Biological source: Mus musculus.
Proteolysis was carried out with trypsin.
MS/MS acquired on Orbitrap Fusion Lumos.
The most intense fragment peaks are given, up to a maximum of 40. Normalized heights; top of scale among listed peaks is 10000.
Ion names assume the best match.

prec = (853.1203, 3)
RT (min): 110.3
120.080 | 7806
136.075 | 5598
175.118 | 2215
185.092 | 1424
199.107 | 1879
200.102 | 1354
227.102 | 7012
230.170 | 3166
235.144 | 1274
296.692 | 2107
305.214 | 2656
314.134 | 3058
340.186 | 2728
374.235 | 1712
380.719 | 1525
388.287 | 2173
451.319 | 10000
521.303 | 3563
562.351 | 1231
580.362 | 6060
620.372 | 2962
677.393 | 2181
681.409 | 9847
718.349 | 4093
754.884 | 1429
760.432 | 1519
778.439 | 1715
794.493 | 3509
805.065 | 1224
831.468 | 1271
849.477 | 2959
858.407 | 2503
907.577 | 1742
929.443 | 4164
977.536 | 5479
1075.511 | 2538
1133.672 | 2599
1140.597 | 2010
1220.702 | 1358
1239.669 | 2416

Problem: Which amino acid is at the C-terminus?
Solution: Lysine, written K.

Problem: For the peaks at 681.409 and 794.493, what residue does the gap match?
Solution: The residue mass of leucine or isoleucine (L/I) is 113.084, which matches the gap of 113.084.

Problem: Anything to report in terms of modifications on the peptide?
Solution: Modified: yes (a TMTpro tag on the N-terminus, phosphorylation on S1 and a TMTpro tag on K17).

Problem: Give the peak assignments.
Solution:
  120.08 Imm-F
  136.08 Imm-Y
  185.09 internal SP
  199.11 internal PE-28
  200.10 internal AQ
  227.10 internal PE
  305.21 tag ion
  314.13 internal SPE
  340.19 internal PEL
  451.32 y1
  521.30 b2-98
  562.35 y2-18
  580.36 y2
  620.37 b3-98
  677.39 b4-98
  681.41 y3
  718.35 b3
  778.44 b5-98
  794.49 y4
  849.48 b6-98
  858.41 b5-18
  907.58 y5
  929.44 b6-18
  977.54 b7-98
  1075.51 b7
  1133.67 y7
  1140.60 b8-98
  1220.70 y8
  1239.67 b9-98

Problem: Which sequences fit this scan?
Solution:
  [TMTpro]-S[Phospho]FVGTAQYVSPELLTEK[TMTpro]: 0.99

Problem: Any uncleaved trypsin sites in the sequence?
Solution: No site was missed.